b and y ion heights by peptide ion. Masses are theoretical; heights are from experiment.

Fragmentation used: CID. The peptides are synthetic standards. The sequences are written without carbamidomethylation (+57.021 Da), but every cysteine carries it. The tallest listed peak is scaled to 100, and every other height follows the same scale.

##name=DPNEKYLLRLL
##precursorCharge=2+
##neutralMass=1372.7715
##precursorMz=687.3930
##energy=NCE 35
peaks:
213.087|1 [b2]  245.186|1 [y2]  314.231|1 [y5 2+]  327.130|1 [b3]
374.169|1 [b6 2+]  401.287|2 [y3]  456.173|2 [b4]  487.253|1 [b8 2+]
514.371|2 [y4]  524.332|1 [y8 2+]  565.304|2 [b9 2+]  581.353|6 [y9 2+]
584.267|1 [b5]  621.846|3 [b10 2+]  627.455|2 [y5]  629.880|100 [y10 2+]
747.331|1 [b6]  790.519|6 [y6]  860.415|1 [b7]  918.614|3 [y7]
973.499|1 [b8]  1047.656|2 [y8]  1129.600|1 [b9]  1161.699|1 [y9]
1242.684|1 [b10]

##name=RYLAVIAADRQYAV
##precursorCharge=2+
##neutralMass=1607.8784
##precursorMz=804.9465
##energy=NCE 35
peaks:
320.172|1 [b2]  352.187|1 [y3]  394.245|1 [b7 2+]  433.256|2 [b3]
447.227|1 [y8 2+]  480.245|1 [y4]  487.277|4 [b9 2+]  504.293|5 [b4]
553.304|1 [y10 2+]  565.327|20 [b10 2+]  603.361|12 [b5]  629.357|10 [b11 2+]
636.346|86 [y5]  645.364|1 [y12 2+]  710.888|6 [b12 2+]  716.445|20 [b6]
726.896|1 [y13 2+]  746.407|34 [b13 2+]  751.373|8 [y6]  787.482|29 [b7]
822.410|4 [y7]  858.520|11 [b8]  893.448|10 [y8]  973.547|100 [b9]
1006.532|12 [y9]  1105.600|7 [y10]  1129.648|3 [b10]  1176.637|8 [y11]
1257.706|1 [b11]  1289.721|10 [y12]  1420.770|1 [b12]  1452.785|16 [y13]

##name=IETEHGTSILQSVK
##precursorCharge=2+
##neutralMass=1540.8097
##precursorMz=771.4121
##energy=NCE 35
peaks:
243.134|4 [b2]  246.181|2 [y2]  333.213|12 [y3]  344.182|3 [b3]
428.196|1 [b8 2+]  438.263|1 [y8 2+]  461.272|8 [y4]  466.774|1 [y9 2+]
473.224|3 [b4]  484.738|1 [b9 2+]  535.304|35 [y10 2+]  541.280|2 [b10 2+]
574.356|21 [y5]  599.825|3 [y11 2+]  605.309|2 [b11 2+]  610.283|30 [b5]
648.825|7 [b12 2+]  650.349|83 [y12 2+]  667.305|10 [b6]  687.440|8 [y6]
698.359|2 [b13 2+]  714.870|11 [y13 2+]  774.472|2 [y7]  855.384|6 [b8]
875.520|22 [y8]  932.541|100 [y9]  968.468|14 [b9]  1069.600|50 [y10]
1081.552|18 [b10]  1198.643|6 [y11]  1209.611|15 [b11]  1296.643|5 [b12]
1299.690|9 [y12]  1395.711|6 [b13]  1428.733|1 [y13]

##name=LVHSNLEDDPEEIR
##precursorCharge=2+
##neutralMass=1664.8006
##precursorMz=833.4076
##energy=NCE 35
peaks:
288.203|6 [y2]  350.219|10 [b3]  397.214|1 [b7 2+]  417.246|4 [y3]
437.201|3 [y7 2+]  437.251|3 [b4]  501.722|1 [y8 2+]  546.288|1 [y4]
551.294|4 [b5]  558.264|1 [y9 2+]  615.286|1 [y10 2+]  625.288|2 [b11 2+]
643.341|100 [y5]  658.802|1 [y11 2+]  664.378|12 [b6]  727.331|98 [y12 2+]
746.352|1 [b13 2+]  758.368|23 [y6]  776.866|5 [y13 2+]  793.420|12 [b7]
873.395|14 [y7]  908.447|16 [b8]  1002.437|25 [y8]  1023.474|49 [b9]
1115.521|12 [y9]  1120.527|1 [b10]  1229.564|14 [y10]  1249.570|2 [b11]
1316.596|24 [y11]  1378.612|5 [b12]  1453.655|2 [y12]  1491.696|3 [b13]